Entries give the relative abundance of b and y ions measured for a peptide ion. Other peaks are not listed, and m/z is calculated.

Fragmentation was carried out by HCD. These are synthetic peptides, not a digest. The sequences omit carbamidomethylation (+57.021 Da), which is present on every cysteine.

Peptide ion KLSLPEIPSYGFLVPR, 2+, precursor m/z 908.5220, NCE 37
1. 175.12: 6 y1+
2. 242.19: 15 b2+
3. 272.17: 28 y2+
4. 329.22: 11 b3+
5. 371.24: 6 y3+
6. 442.30: 15 b4+
7. 484.32: 5 y4+
8. 518.28: 2 y9++
9. 631.39: 2 y5+
10. 668.40: 5 b6+
11. 688.41: 8 y6+
12. 781.48: 3 b7+
13. 851.48: 5 y7+
14. 938.51: 5 y8+
15. 1035.56: 94 y9+
16. 1148.65: 22 y10+
17. 1277.69: 9 y11+
18. 1374.74: 100 y12+
19. 1487.83: 6 y13+
20. 1574.86: 13 y14+
21. 1687.94: 3 y15+

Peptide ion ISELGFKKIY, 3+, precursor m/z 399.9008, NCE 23
1. 182.08: 2 y1+
2. 201.12: 1 b2+
3. 434.77: 5 y7++
4. 452.27: 3 b8++
5. 499.29: 8 y8++
6. 542.81: 100 y9++
7. 755.45: 3 y6+
8. 868.53: 1 y7+
9. 903.53: 2 b8+

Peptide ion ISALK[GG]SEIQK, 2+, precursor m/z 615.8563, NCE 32
1. 147.11: 29 y1+
2. 201.12: 28 b2+
3. 272.16: 29 b3+
4. 275.17: 25 y2+
5. 385.24: 8 b4+
6. 388.26: 20 y3+
7. 423.74: 10 y6++
8. 480.28: 47 y7++
9. 515.80: 26 y8++
10. 517.30: 13 y4+
11. 559.31: 38 y9++
12. 604.33: 92 y5+
13. 627.38: 11 b5+
14. 843.46: 15 b7+
15. 846.47: 100 y6+
16. 956.54: 7 b8+
17. 959.55: 49 y7+
18. 1030.59: 59 y8+
19. 1117.62: 76 y9+

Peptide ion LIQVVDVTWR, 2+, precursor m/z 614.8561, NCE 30
1. 175.12: 7 y1+
2. 227.18: 33 b2+
3. 355.23: 55 b3+
4. 361.20: 8 y2+
5. 388.21: 5 y6++
6. 454.30: 15 b4+
7. 462.25: 26 y3+
8. 501.77: 6 y8++
9. 553.37: 2 b5+
10. 558.31: 2 y9++
11. 561.31: 35 y4+
12. 676.34: 61 y5+
13. 775.41: 100 y6+
14. 874.48: 88 y7+
15. 1002.54: 90 y8+
16. 1115.62: 3 y9+

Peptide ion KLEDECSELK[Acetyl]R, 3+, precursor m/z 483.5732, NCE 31
1. 175.12: 24 y1+
2. 229.66: 6 y3++
3. 242.19: 6 b2+
4. 308.15: 4 b5++
5. 337.70: 1 y5++
6. 345.22: 44 y2+
7. 371.23: 13 b3+
8. 417.71: 3 y6++
9. 458.31: 100 y3+
10. 486.26: 33 b4+
11. 587.35: 59 y4+
12. 615.30: 32 b5+
13. 674.38: 80 y5+
14. 775.33: 11 b6+
15. 834.41: 6 y6+
16. 862.36: 8 b7+
17. 991.40: 6 b8+

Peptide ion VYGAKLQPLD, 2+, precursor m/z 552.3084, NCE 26
1. 134.04: 4 y1+
2. 247.13: 6 y2+
3. 263.14: 34 b2+
4. 320.16: 6 b3+
5. 344.18: 43 y3+
6. 380.72: 10 b7++
7. 391.20: 3 b4+
8. 429.25: 28 b8++
9. 472.24: 3 y4+
10. 485.79: 5 b9++
11. 502.77: 4 y9++
12. 519.29: 1 b5+
13. 632.38: 4 b6+
14. 713.42: 6 y6+
15. 760.44: 57 b7+
16. 784.46: 4 y7+
17. 841.48: 100 y8+
18. 1004.54: 21 y9+

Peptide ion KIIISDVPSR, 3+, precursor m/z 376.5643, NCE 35
1. 175.12: 48 y1+
2. 180.11: 21 y3++
3. 242.19: 4 b2+
4. 262.15: 22 y2+
5. 355.27: 15 b3+
6. 359.20: 100 y3+
7. 458.27: 10 y4+
8. 468.35: 6 b4+
9. 555.39: 2 b5+
10. 573.30: 3 y5+
11. 660.33: 2 y6+
12. 670.41: 18 b6+

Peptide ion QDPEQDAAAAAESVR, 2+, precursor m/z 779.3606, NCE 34
1. 175.12: 33 y1+
2. 244.09: 25 b2+
3. 274.19: 3 y2+
4. 341.15: 7 b3+
5. 361.22: 30 y3+
6. 470.19: 47 b4+
7. 490.26: 15 y4+
8. 561.30: 31 y5+
9. 632.34: 54 y6+
10. 657.82: 16 y13++
11. 703.37: 83 y7+
12. 774.41: 85 y8+
13. 845.45: 100 y9+
14. 855.35: 2 b8+
15. 960.47: 86 y10+
16. 1088.53: 61 y11+
17. 1217.58: 27 y12+
18. 1314.63: 66 y13+

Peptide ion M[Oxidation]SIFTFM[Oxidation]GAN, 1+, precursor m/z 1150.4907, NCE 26
1. 235.07: 25 b2+
2. 348.16: 52 b3+
3. 408.15: 75 y4+
4. 495.23: 29 b4+
5. 555.22: 100 y5+
6. 596.27: 27 b5+
7. 656.27: 65 y6+
8. 743.34: 35 b6+
9. 803.34: 61 y7+
10. 890.38: 35 b7+
11. 916.42: 14 y8+
12. 947.40: 13 b8+
13. 1018.44: 38 b9+

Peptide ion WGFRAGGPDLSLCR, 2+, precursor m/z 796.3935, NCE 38
1. 175.12: 45 y1+
2. 244.11: 24 b2+
3. 335.15: 9 y2+
4. 391.18: 5 b3+
5. 415.21: 4 b8++
6. 448.23: 6 y3+
7. 472.72: 8 b9++
8. 529.26: 4 b10++
9. 535.27: 11 y4+
10. 547.28: 20 b4+
11. 572.78: 3 b11++
12. 601.31: 5 y11++
13. 618.31: 3 b5+
14. 648.35: 100 y5+
15. 674.84: 3 y12++
16. 675.34: 4 b6+
17. 703.35: 8 y13++
18. 732.36: 7 b7+
19. 763.38: 1 y6+
20. 829.41: 2 b8+
21. 860.43: 12 y7+
22. 917.45: 14 y8+
23. 944.44: 99 b9+
24. 974.47: 40 y9+
25. 1045.51: 48 y10+
26. 1057.52: 8 b10+
27. 1144.55: 13 b11+
28. 1257.64: 9 b12+
29. 1417.67: 4 b13+